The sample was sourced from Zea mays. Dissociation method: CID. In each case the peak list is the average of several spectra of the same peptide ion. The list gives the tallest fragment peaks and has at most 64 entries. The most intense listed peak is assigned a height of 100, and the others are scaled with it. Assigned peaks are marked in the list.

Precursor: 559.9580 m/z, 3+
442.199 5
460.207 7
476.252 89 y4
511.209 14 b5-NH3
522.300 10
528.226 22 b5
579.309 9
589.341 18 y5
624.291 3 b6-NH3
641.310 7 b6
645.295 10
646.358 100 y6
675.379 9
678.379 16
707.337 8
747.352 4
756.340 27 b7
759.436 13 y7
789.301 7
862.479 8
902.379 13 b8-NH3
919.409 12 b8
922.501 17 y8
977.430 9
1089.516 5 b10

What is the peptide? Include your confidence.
{"LQGDNLDYLGIPGFR": "99%"}

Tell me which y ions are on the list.
y4, y5, y6, y7 and y8.

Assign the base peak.
m/z 646.358 is labelled y6, which refers to the last 6 residues (GIPGFR), charge 1+.